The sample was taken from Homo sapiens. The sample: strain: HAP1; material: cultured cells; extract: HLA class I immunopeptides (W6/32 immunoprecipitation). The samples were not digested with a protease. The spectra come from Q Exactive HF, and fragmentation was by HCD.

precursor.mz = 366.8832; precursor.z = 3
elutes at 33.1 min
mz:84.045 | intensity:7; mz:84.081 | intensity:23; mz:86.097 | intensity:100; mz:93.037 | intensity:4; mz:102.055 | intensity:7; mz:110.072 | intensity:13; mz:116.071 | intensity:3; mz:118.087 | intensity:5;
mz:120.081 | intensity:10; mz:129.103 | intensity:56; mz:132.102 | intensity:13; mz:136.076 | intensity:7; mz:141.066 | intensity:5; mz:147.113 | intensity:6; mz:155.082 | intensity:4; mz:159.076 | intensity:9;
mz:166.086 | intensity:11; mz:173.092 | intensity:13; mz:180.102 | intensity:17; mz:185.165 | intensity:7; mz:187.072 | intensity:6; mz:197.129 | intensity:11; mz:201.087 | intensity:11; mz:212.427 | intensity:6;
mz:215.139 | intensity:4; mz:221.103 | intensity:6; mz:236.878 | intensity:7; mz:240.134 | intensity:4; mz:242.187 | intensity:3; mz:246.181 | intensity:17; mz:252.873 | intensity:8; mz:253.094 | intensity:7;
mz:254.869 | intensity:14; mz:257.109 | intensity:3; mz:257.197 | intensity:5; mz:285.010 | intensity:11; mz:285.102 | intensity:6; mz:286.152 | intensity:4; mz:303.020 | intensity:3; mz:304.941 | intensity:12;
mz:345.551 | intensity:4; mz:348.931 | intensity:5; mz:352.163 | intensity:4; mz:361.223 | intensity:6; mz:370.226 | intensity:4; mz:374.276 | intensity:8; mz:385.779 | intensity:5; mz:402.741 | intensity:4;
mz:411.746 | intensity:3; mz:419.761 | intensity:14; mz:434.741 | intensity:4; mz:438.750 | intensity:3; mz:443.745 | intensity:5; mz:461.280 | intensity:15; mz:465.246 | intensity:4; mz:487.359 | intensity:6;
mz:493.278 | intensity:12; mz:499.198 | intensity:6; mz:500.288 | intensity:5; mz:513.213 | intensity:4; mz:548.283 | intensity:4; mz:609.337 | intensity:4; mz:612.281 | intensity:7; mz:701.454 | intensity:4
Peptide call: IM[+15.9949]HDVIKKV
Posterior probability: 0.99
Runners-up: none in contention
Elemental formula: C49H87N13O13S; Calculated monoisotopic mass: 1097.6267 Da; Bond coverage: 8 of 8; Source protein: Syntaxin-binding protein 1 (STXBP1, P61764); Residues: 14-22; Organism: Homo sapiens; Order not fixed by the main ion series: none
Peak assignments: 118.087 (y1), 246.181 (y2), 374.276 (y3), 487.359 (y4), 701.454 (y6), 419.761 (y7++), 493.278 (y8++), 513.213 (b4), 257.109 (b4++), 612.281 (b5), 461.280 (y8-CH4SO++), 197.129 (b2-CH4SO), 548.283 (b5-CH4SO), 345.551 (p-CH4SO+++), 352.163 (int HDV), 465.246 (int HDVI), 499.198 (int M[+15.9949]HDV), 84.081 (K-NH3 immonium), 86.097 (L/I immonium), 110.072 (H immonium)